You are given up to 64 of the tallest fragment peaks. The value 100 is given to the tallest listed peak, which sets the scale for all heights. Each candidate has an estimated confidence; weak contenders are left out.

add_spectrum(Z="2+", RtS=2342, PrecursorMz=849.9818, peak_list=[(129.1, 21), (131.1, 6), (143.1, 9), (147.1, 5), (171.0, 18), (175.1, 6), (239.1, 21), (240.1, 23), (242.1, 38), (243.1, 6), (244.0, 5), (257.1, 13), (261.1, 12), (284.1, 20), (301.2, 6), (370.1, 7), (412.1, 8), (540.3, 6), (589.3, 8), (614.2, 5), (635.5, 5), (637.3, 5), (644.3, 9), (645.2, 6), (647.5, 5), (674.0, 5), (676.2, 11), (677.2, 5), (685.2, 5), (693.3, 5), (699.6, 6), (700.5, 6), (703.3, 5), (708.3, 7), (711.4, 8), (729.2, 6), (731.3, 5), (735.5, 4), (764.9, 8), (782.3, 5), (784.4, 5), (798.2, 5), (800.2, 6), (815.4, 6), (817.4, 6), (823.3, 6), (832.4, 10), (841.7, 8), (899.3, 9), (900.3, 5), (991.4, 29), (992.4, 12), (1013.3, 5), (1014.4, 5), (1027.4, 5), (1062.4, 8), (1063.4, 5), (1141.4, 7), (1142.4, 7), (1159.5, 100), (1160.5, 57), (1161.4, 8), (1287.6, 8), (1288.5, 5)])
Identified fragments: y1 (147.1), y2 (261.1), y6 (589.3), y7 (676.2), y8 (823.3), y10 (991.4), y11 (1062.4), y12 (1159.5), y13 (1287.6), y13^2 (644.3), y15^2 (764.9), b2 (171.0), b3 (284.1), b4 (412.1), b5 (540.3), b6 (637.3), b7 (708.3), y1-H2O (129.1), y12-H2O (1141.4), a2 (143.1), p-NH3^2 (841.7), y7 13C (677.2), y10 13C (992.4), y11 13C (1063.4), y12 13C (1160.5), y13 13C (1288.5)
ID: AVIQKPAPAFSGTAVNK (0.99)
Molecular formula: C77H127N21O22
Monoisotopic mass: 1697.9465 Da
Explained intensity: 58%
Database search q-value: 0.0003
Precursor neutral mass: 1697.949 Da

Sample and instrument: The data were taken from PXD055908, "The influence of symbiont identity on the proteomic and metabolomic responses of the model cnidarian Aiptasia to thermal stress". This one is from Exaiptasia diaphana. The sample: material: host tissue fraction (symbionts removed). Digestion was done with trypsin. MS instrument: Orbitrap Fusion Lumos | fragmentation: HCD. Fragment masses are of low resolution, good to about 0.5 m/z.